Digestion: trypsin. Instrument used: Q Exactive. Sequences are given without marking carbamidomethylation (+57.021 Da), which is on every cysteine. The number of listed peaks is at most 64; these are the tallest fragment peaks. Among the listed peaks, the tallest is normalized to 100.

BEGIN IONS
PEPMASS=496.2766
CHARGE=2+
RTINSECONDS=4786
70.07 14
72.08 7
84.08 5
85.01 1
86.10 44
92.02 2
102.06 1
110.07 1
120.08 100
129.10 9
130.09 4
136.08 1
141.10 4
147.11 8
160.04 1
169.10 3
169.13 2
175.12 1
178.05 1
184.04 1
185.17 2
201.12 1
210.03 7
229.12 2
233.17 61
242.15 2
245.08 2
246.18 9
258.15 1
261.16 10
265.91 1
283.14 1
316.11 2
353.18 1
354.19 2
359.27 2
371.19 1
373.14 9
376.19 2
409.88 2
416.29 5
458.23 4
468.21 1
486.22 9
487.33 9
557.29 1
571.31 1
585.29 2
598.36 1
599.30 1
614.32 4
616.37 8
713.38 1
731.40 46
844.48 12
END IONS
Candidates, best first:
* FLDEAGLVK, low, 50%
* FLDEAGIVK, low, 50%
Observed mass: 990.539 Da
Assignments (first sequence):
mz,ion
147.11,y1
246.18,y2
359.27,y3
416.29,y4
487.33,y5
616.37,y6
731.40,y7
844.48,y8
261.16,b2
376.19,b3
129.10,y1-H2O
130.09,y1-NH3
598.36,y6-H2O
713.38,y7-H2O
233.17,a2
201.12,internal-LD-CO
229.12,internal-LD
242.15,internal-AGL
245.08,internal-DE
316.11,internal-DEA
371.19,internal-EAGL
373.14,internal-DEAG
72.08,V immonium
84.08,K-NH3 immonium
86.10,L/I immonium
102.06,E immonium
120.08,F immonium